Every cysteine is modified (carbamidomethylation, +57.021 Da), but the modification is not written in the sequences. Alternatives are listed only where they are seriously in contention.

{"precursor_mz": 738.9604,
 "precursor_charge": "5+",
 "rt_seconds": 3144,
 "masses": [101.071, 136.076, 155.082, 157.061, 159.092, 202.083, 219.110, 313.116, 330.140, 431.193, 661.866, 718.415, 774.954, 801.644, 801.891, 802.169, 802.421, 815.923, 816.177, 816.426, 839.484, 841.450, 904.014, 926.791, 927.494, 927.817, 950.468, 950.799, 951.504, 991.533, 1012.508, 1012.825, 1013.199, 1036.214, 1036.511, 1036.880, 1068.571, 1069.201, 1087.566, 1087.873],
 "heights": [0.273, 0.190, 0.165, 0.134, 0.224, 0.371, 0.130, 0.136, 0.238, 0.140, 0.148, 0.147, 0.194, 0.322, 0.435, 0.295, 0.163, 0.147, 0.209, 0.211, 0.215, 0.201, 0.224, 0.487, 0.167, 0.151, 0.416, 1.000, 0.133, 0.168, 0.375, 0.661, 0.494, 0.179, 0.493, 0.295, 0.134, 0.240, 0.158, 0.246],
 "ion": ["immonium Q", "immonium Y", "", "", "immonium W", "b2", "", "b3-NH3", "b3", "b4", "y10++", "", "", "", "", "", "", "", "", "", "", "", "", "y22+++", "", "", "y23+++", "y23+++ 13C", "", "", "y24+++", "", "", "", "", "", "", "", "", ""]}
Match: SNQTGPAWAGSERDYTYEELLNRVFNIM(ox)REK
Certainty: toss-up
Measured neutral mass: 3689.766 Da

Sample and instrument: This one is from Homo sapiens. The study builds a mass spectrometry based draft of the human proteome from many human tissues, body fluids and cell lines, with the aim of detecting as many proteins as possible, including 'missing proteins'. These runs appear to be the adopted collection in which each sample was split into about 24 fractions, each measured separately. Fragmentation type: HCD.